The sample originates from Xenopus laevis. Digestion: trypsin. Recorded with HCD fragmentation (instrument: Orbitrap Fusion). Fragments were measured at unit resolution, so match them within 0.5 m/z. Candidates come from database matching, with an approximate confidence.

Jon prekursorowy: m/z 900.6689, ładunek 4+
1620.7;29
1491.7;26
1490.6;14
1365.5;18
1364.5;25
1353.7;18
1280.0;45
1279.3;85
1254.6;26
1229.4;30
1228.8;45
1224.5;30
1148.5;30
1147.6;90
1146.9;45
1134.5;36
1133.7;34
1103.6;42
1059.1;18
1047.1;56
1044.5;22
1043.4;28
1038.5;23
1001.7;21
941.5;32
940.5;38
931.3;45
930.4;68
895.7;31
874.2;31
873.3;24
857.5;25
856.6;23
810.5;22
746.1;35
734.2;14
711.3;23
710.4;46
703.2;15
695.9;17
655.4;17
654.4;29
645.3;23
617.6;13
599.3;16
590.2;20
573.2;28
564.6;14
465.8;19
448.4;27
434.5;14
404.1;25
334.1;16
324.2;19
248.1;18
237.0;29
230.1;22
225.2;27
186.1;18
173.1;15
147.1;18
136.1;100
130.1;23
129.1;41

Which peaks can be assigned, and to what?
136.1: immonium Y, 1279.3: y21(2+), 930.4: b9, 1047.1: y17(2+), 710.4: b7, 1228.8: y20(2+), 1146.9: y19(2+), 931.3: b9 M+1, 1103.6: y18(2+), 129.1: y1-H2O, 940.5: y15(2+), 746.1: y12(2+), 1224.5: y10, 654.4: b12(2+), 573.2: y5-NH3 or b11(2+), 1043.4: b10, 225.2: b2, 404.1: y4, 1364.5: y23(2+), 873.3: b8, 711.3: b7 M+1, 1038.5: y9, 1044.5: b10 M+1, 230.1: y2-H2O, 810.5: y13(2+), 590.2: y5, 324.2: b3, 465.8: b9(2+), 1353.7: y11, 248.1: y2, 147.1: y1, 1490.6: y12

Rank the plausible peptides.
SHVSNGQYGITYSINVFLEHEWDDSMWGVTK, 0.99